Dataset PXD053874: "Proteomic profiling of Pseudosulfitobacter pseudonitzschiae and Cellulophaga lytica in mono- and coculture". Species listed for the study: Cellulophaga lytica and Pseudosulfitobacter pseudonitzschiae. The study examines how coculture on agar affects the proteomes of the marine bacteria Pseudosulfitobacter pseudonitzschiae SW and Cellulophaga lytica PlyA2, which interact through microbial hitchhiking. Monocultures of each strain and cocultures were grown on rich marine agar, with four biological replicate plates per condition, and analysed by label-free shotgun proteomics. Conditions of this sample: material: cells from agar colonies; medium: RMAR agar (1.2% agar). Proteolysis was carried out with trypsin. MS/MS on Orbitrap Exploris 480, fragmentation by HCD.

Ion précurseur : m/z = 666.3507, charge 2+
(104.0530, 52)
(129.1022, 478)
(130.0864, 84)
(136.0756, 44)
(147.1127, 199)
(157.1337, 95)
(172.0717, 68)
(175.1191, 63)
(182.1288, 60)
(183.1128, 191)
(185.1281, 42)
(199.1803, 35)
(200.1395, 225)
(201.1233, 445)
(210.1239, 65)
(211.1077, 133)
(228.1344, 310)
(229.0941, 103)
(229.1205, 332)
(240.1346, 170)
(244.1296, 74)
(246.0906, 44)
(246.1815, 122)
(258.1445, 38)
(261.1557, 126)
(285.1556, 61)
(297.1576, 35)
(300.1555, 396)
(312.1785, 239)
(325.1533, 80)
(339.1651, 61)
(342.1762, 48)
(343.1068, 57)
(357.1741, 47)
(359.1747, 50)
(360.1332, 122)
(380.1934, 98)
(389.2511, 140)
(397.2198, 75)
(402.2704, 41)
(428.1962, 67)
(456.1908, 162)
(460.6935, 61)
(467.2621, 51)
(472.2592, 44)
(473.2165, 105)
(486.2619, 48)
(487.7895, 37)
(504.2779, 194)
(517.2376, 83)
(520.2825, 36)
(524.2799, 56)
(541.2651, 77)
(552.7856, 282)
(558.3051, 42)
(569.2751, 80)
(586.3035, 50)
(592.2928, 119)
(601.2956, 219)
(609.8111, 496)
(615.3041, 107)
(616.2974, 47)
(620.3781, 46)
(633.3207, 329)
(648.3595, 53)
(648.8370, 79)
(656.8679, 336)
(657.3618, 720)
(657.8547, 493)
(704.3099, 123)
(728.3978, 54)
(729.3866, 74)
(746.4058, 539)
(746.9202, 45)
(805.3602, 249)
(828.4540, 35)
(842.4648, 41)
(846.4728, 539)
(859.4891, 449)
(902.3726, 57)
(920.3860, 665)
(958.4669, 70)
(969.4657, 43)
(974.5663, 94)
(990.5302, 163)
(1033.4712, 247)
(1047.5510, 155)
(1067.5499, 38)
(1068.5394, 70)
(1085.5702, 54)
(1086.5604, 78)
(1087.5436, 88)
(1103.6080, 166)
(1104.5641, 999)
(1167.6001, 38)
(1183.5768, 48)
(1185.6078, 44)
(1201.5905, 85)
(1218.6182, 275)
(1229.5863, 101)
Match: INGGMLLEDKNK
ID confidence: high, 90%
Close rivals: none
Formula: C56H98N16O19S
Calculated monoisotopic mass: 1330.6915 Da
Precursor error: -3.5 ppm
Matched intensity: 49%
Annotation:
147.1127	y1
261.1557	y2
389.2511	y3
504.2779	y4
633.3207	y5
746.4058	y6
859.4891	y7
990.5302	y8
1047.5510	y9
524.2799	y9^2
1104.5641	y10
552.7856	y10^2
1218.6182	y11
609.8111	y11^2
228.1344	b2
285.1556	b3
342.1762	b4
473.2165	b5
586.3035	b6
129.1022	y1-H2O
130.0864	y1-NH3
244.1296	y2-NH3
615.3041	y5-H2O
616.2974	y5-NH3
728.3978	y6-H2O
842.4648	y7-NH3
1086.5604	y10-H2O
1087.5436	y10-NH3
1201.5905	y11-NH3
601.2956	y11-NH3^2
210.1239	b2-H2O
211.1077	b2-NH3
325.1533	b4-NH3
456.1908	b5-NH3
569.2751	b6-NH3
200.1395	a2
558.3051	a6
172.0717	NG internal
229.0941	NGG internal
246.0906	GGM internal
359.1747	GGML internal
360.1332	NGGM internal
104.0530	imm. M
Probably mixed in: DIAIDTYNDHR (2+), giving y1 175.1191, b2 229.1205, b3 300.1555, y2 312.1785, y5 704.3099, y6 805.3602, y7 920.3860, y8 1033.4712